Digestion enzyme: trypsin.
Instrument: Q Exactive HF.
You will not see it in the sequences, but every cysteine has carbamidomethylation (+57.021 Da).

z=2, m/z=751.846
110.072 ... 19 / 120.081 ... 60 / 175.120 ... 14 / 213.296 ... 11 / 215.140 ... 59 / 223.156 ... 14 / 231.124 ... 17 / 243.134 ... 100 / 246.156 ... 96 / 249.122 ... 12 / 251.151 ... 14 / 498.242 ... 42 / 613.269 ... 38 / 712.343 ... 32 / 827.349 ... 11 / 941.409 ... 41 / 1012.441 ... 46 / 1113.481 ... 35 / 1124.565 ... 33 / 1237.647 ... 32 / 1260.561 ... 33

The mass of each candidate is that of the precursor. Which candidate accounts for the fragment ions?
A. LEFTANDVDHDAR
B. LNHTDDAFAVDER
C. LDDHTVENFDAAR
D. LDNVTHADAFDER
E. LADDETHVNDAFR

Candidate A. Matched ions (b and y): 10 for A, 1 for B, 2 for C, 1 for D and 1 for E.

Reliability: high
What each peak is:
- y1 +R, 175.120
- y2 +A, 246.156
- y4 +HD, 498.242
- y5 +D, 613.269
- y6 +V, 712.343
- y8 +ND, 941.409
- y9 +A, 1012.441
- y10 +T, 1113.481
- y11 +F, 1260.561
- b2 +LE, 243.134
- a2, 215.140
- int(FT), 249.122
- immonium H, 110.072
- immonium F, 120.081